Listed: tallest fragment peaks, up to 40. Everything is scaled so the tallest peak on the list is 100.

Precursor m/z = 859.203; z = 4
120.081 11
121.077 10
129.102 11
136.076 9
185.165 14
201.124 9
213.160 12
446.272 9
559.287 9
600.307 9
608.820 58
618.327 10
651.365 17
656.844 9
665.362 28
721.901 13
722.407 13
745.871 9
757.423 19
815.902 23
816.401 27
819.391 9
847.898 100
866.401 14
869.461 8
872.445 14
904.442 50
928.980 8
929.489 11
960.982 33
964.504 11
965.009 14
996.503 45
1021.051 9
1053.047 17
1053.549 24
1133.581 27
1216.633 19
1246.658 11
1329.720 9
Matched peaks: none made
Putative peptide: no peptide assigned
Measured neutral mass: 3432.783 Da

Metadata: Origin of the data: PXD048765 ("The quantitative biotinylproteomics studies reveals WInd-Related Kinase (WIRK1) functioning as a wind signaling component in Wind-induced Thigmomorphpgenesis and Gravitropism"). The material is from Arabidopsis thaliana. Sample details: material: aerial parts; treatment: wind 4 m/s for 5 min; genotype: MKK2-TurboID transgenic. Instrument of acquisition: Orbitrap Fusion Lumos.